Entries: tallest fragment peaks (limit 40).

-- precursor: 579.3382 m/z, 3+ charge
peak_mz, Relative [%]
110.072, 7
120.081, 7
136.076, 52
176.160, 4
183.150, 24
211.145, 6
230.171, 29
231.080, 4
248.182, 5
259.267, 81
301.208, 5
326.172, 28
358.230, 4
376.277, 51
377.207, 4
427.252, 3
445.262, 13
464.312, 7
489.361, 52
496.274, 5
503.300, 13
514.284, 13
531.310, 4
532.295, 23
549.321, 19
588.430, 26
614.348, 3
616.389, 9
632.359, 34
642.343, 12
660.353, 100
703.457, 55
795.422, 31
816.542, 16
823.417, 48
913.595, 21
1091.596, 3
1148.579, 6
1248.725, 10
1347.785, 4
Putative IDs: {"[+229.1629]-AGSSQYPIDVLK[+229.1629]": 0.99}
Elemental formula: C73[13C]8H132N16[15N]2O23 | Theoretical neutral mass: 1734.9922 Da | Precursor mass error: +0.3 ppm | Explained intensity: 77% | Bond coverage: 11 of 11 | From protein: Oligopeptidase PepF (pepF, O31605) | Residues: 623-634 | Order taken from the database: none
Fragment annotation: 136.076 is Y immonium, 183.150 is internal PI-28, 211.145 is internal PI, 230.171 is tag ion, 301.208 is b1, 326.172 is internal PID, 358.230 is b2, 376.277 is y1, 427.252 is b3-18, 445.262 is b3, 489.361 is y2, 514.284 is b4-18, 532.295 is b4, 588.430 is y3, 632.359 is a5, 642.343 is b5-18, 660.353 is b5, 703.457 is y4, 795.422 is a6, 816.542 is y5, 823.417 is b6, 913.595 is y6, 1148.579 is b9

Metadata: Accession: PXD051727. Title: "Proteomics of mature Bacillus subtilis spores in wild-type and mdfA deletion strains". The sample analysed here came from Bacillus subtilis PY79. Spores lysed in 8 M urea, reduced with TCEP, alkylated with chloroacetamide, digested with LysC and trypsin, C18 desalted, TMT10plex labelled, high-pH reversed-phase fractionated into 8 fractions; nano-UPLC C18 with Orbitrap Fusion Lumos HCD data-dependent acquisition. The sample: strain: PY79; material: mature spores; extract: high pH reversed-phase peptide fraction; fraction: 4. Proteolytic enzyme: trypsin.